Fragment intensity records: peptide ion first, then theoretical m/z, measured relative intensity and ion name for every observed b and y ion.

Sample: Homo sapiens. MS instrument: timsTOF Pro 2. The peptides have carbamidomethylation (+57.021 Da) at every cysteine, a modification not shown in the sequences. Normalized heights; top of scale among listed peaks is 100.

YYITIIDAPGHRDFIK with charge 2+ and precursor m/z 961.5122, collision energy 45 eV
<pre>
	327.134 100 <b2>
	407.265 78 <y3>
	440.218 82 <b3>
	541.266 85 <b4>
	815.452 75 <y6>
	872.474 49 <y7>
	882.461 49 <b7>
	953.498 77 <b8>
	969.526 29 <y8>
	1040.564 33 <y9>
	1155.591 62 <y10>
	1268.675 51 <y11>
	1381.759 43 <y12>
	1482.806 54 <y13>
</pre>

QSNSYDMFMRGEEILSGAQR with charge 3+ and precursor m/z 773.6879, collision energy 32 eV
<pre>
	330.141 45 <b3>
	417.173 42 <b4>
	431.236 77 <y4>
	518.268 80 <y5>
	608.326 89 <y11²⁺>
	631.352 89 <y6>
	673.846 32 <y12²⁺>
	744.436 36 <y7>
	747.380 60 <y13²⁺>
	812.900 63 <y14²⁺>
	844.856 65 <b14²⁺>
	870.414 70 <y15²⁺>
	873.479 37 <y8>
	951.945 100 <y16²⁺>
	973.372 43 <b8>
	995.461 39 <y17²⁺>
	1052.483 64 <y18²⁺>
	1059.543 28 <y10>
	1095.999 28 <y19²⁺>
</pre>

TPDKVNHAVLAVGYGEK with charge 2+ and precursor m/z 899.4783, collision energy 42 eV
<pre>
	652.330 53 <y6>
	723.367 17 <y7>
	863.437 77 <b8>
	1006.557 100 <y10>
	1146.627 20 <b11>
</pre>

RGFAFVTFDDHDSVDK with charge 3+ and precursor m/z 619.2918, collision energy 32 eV
<pre>
	262.140 14 <y2>
	290.156 19 <b5²⁺>
	350.667 10 <y6²⁺>
	361.198 4 <b3>
	361.208 10 <y3>
	390.214 22 <b7²⁺>
	408.180 33 <y7²⁺>
	432.235 44 <b4>
	448.240 23 <y4>
	465.694 23 <y8²⁺>
	539.228 40 <y9²⁺>
	563.267 33 <y5>
	579.304 100 <b5>
	589.752 41 <y10²⁺>
	639.286 21 <y11²⁺>
	647.304 14 <b11²⁺>
	678.372 47 <b6>
	700.326 20 <y6>
	704.818 18 <b12²⁺>
	748.334 11 <b13²⁺>
	748.339 24 <y13²⁺>
	779.420 22 <b7>
	797.868 13 <b14²⁺>
	815.353 11 <y7>
	850.384 15 <y15²⁺>
	855.381 42 <b15²⁺>
	926.488 8 <b8>
	930.380 18 <y8>
	1041.515 11 <b9>
	1077.448 21 <y9>
	1156.542 10 <b10>
	1178.496 26 <y10>
	1277.564 8 <y11>
</pre>

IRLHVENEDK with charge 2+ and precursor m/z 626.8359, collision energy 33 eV
<pre>
	383.277 93 <b3>
	520.335 100 <b4>
	983.479 81 <y8>
	991.532 67 <b8>
	1106.559 38 <b9>
</pre>

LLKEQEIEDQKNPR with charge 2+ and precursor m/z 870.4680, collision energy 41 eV
<pre>
	612.372 14 <b5>
	642.368 100 <y5>
	741.414 81 <b6>
	886.438 55 <y7>
	999.522 42 <y8>
	1256.623 59 <y10>
	1385.666 13 <y11>
	1468.764 24 <b12>
</pre>

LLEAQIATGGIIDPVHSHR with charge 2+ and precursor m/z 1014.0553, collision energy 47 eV
<pre>
	427.255 66 <b4>
	536.269 35 <y4>
	555.314 33 <b5>
	668.398 100 <b6>
	732.390 88 <y6>
	739.435 51 <b7>
	840.483 32 <b8>
	847.417 25 <y7>
	897.504 65 <b9>
	954.525 65 <b10>
	960.501 48 <y8>
	1130.607 36 <y10>
	1180.694 26 <b12>
	1187.628 65 <y11>
	1288.676 12 <y12>
	1295.721 50 <b13>
	1359.713 53 <y13>
	1472.797 39 <y14>
</pre>

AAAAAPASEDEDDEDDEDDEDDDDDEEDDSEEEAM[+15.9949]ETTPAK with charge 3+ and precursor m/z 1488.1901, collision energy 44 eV
<pre>
	315.203 47 <y3>
	356.193 100 <b5>
	416.250 33 <y4>
	646.341 55 <y6>
	855.384 51 <b10>
	1458.550 20 <b15>
</pre>

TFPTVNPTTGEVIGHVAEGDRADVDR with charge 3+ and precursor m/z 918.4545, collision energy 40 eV
<pre>
	447.224 22 <b4>
	546.292 48 <b5>
	660.335 43 <b6>
	698.832 63 <y13²⁺>
	731.379 55 <y6>
	757.388 47 <b7>
	846.406 32 <y7>
	858.436 29 <b8>
	869.429 40 <y16²⁺>
	1047.514 100 <y20²⁺>
	1104.536 46 <y21²⁺>
	1145.547 43 <b11>
	1154.070 27 <y22²⁺>
	1183.075 38 <b23²⁺>
	1244.616 37 <b12>
	1253.120 51 <y24²⁺>
</pre>

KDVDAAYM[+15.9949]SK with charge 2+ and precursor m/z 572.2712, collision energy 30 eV
<pre>
	381.180 64 <y3>
	529.262 38 <b5>
	544.244 62 <y4>
	615.281 79 <y5>
	686.318 100 <y6>
	763.362 45 <b7>
	801.345 84 <y7>
	900.413 36 <y8>
	997.430 57 <b9>
	1015.440 67 <y9>
</pre>

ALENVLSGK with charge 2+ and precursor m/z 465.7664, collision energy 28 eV
<pre>
	291.166 65 <y3>
	404.250 41 <y4>
	503.319 46 <y5>
	527.282 30 <b5>
	617.362 68 <y6>
	727.398 47 <b7>
	746.404 100 <y7>
	859.488 27 <y8>
</pre>

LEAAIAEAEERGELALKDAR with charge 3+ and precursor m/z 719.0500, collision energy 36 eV
<pre>
	243.134 48 <b2>
	246.156 23 <y2>
	301.685 15 <y5²⁺>
	314.171 43 <b3>
	337.203 13 <y6²⁺>
	385.208 48 <b4>
	393.745 31 <y7²⁺>
	486.777 12 <y9²⁺>
	489.278 14 <y4>
	498.292 16 <b5>
	564.828 12 <y10²⁺>
	569.329 13 <b6>
	602.362 14 <y5>
	629.349 11 <y11²⁺>
	673.399 11 <y6>
	685.333 16 <b13²⁺>
	693.870 10 <y12²⁺>
	698.372 8 <b7>
	729.389 10 <y13²⁺>
	769.409 17 <b8>
	777.394 12 <b15²⁺>
	786.483 7 <y7>
	793.910 42 <y14²⁺>
	829.429 100 <y15²⁺>
	833.936 23 <b16²⁺>
	885.971 86 <y16²⁺>
	898.452 11 <b9>
	915.526 7 <y8>
	921.489 31 <y17²⁺>
	955.497 19 <b18²⁺>
	957.008 98 <y18²⁺>
	972.547 7 <y9>
	1021.529 28 <y19²⁺>
	1369.659 5 <b13>
</pre>

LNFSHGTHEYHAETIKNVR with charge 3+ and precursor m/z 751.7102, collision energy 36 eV
<pre>
	228.134 62 <b2>
	388.230 49 <y3>
	516.325 70 <y4>
	534.301 65 <y9²⁺>
	615.833 73 <y10²⁺>
	629.409 39 <y5>
	656.315 58 <b6>
	662.297 43 <b11²⁺>
	680.354 94 <y11²⁺>
	697.815 100 <b12²⁺>
	730.457 40 <y6>
	757.363 28 <b7>
	762.337 100 <b13²⁺>
	812.861 95 <b14²⁺>
	827.918 37 <y14²⁺>
	859.500 96 <y7>
	930.537 45 <y8>
	1013.498 51 <y17²⁺>
	1023.464 71 <b9>
	1067.596 82 <y9>
	1186.528 48 <b10>
	1523.666 52 <b13>
</pre>